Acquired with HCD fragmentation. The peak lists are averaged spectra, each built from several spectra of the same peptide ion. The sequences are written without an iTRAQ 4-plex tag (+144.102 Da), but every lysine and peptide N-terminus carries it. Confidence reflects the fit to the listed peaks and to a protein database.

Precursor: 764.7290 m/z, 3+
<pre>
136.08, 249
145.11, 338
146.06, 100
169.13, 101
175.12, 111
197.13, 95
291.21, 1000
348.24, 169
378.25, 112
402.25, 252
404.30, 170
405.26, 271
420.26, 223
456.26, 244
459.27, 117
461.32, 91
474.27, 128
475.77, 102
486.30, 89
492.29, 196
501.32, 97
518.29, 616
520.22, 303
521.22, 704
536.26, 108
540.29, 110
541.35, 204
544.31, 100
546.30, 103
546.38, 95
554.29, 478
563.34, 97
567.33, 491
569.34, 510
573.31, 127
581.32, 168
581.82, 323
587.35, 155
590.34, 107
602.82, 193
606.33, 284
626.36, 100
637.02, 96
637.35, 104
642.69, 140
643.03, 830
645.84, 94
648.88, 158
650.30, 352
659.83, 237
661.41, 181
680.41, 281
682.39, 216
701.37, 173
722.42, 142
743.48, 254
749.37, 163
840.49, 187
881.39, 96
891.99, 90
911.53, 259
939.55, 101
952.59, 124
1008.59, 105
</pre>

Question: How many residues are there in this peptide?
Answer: 17 amino acid residues.

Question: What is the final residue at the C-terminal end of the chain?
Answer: Lysine, written K.

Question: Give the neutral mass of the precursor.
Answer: The neutral mass is 2291.165 Da, from (m/z − 1.00728) × 3.

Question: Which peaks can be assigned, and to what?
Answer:
291.21 → y1+ +K
420.26 → y2+ +E
567.33 → y3+ +F
680.41 → y4+ +L
563.34 → b3+ +YVR
554.29 → b9++
602.82 → b10++ +P
659.83 → b11++ +N
402.25 → y2-H2O+
136.08 → Imm-Y
145.11 → intact tag

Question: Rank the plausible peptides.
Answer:
#1 YVRPGGGFEPNFM(ox)LFEK, probability 0.99

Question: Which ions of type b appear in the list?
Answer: b3, b9, b10 and b11.

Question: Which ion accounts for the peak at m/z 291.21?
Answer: The peak at m/z 291.21 belongs to y1+, i.e. the last residue (K), charge 1+.

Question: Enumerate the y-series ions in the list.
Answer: y1, y2, y3 and y4.